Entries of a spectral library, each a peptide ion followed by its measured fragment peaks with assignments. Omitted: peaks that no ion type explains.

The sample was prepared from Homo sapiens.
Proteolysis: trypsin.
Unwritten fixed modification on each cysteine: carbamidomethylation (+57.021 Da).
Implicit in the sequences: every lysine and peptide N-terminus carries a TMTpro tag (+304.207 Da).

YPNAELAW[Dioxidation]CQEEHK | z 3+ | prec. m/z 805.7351
102.06	12	imm. E
110.07	30	imm. H
201.09	5	internal-AE
212.10	22	internal-PN
283.14	15	internal-PNA
289.10	7	internal-CQ
305.21	36	whole tag
412.18	19	internal-PNAE
440.28	40	a1
451.32	62	y1
468.28	100	b1
525.27	5	internal-PNAEL
565.33	5	b2
588.38	57	y2
679.37	36	b3
699.41	12	y3-H2O
717.42	15	y3
750.41	35	b4
828.45	7	y4-H2O
846.46	9	y4
851.46	5	a5
862.43	5	b5-NH3
879.45	56	b5
957.50	5	y5-NH3
992.54	15	b6
1063.58	9	b7
1134.55	5	y6
1335.60	7	y7-NH3
1423.66	8	y8
Reliability: probable

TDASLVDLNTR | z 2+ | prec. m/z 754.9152
112.09	12	imm. R-NH3
158.09	16	y1-NH3
175.12	58	y1
201.12	10	internal-SL
216.10	9	internal-NT
259.14	20	y2-NH3
276.17	17	y2
305.21	16	whole tag
328.19	7	internal-LVD
373.18	24	y3-NH3
390.21	15	y3
406.26	15	b1
486.27	11	y4-NH3
521.29	41	b2
592.33	14	b3
601.29	12	y5-NH3
618.32	17	y5
661.35	15	b4-H2O
679.36	38	b4
717.39	9	y6
764.45	8	a5
774.43	15	b5-H2O
792.44	30	b5
830.47	8	y7
891.51	12	b6
917.51	13	y8
988.54	100	y9
1006.54	41	b7
1103.57	13	y10
Reliability: confident